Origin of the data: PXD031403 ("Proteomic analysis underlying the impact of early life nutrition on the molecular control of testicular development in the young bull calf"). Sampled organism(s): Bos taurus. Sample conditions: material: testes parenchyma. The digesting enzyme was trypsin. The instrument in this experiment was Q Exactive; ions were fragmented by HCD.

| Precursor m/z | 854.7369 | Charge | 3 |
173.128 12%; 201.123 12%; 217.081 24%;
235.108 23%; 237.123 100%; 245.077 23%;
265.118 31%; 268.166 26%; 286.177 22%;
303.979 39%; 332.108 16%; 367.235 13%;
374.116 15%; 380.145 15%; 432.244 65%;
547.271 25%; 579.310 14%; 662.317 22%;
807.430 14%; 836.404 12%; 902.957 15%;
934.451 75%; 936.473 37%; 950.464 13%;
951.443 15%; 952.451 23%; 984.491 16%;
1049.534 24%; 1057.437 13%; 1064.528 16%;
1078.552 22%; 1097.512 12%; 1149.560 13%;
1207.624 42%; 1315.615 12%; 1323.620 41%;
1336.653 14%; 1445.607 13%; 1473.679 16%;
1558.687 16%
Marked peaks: 237.123 a2, 265.118 b2, 332.108 int(DTD), 380.145 b3, 836.404 y7, 934.451 y16^2, 1097.512 y9, 1149.560 y20^2, 1445.607 y12, 1558.687 y13
Match: TYDTDVPLVLM(+15.99)NSFNTDEDTKK
Probability correct: 90%
Modifications: oxidation on M11; Elemental formula: C110H172N26O42S; Error: +1.8 ppm; Bond coverage: 7 of 21; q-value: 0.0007; Organism: Bos taurus; Observed mass: 2561.189 Da; Stretches of unproven order: T1-Y2, T4-V6, P7-V9, M11-S13, F14-N15, T16-K22
Looks chimeric with: DEEEGTIEDLFPTSK, charge 2, m/z 855.39; its peaks: 245.077 b2, 374.116 b3, 432.244 y4, 579.310 y5, 936.473 y8, 1207.624 y11, 1336.653 y12